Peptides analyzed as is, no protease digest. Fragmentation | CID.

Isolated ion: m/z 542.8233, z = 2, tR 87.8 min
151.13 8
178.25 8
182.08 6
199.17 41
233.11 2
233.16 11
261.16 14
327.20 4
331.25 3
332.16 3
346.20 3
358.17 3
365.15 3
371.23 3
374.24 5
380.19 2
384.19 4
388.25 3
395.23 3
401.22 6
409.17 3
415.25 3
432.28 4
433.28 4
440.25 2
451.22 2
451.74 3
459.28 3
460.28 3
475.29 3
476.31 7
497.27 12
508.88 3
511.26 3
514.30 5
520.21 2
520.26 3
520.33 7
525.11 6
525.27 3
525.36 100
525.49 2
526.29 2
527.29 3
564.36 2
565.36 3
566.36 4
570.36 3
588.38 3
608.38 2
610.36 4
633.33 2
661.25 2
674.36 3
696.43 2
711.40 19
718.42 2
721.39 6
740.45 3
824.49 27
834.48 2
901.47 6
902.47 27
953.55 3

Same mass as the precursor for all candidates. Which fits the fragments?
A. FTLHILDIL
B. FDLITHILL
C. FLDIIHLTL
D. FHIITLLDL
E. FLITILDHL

Which one? E, FLITILDHL. The number of matched b and y ions is 1 for A, 1 for B, 3 for C, 1 for D and 10 for E.

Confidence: near certain, 99%
Matched peaks: 233.16 is a2, 261.16 is b2, 374.24 is b3, 384.19 is y3, 460.28 is y8-H2O++, 475.29 is b4, 497.27 is y4, 570.36 is b5-H2O, 588.38 is b5, 610.36 is y5, 711.40 is y6, 824.49 is y7, 953.55 is b8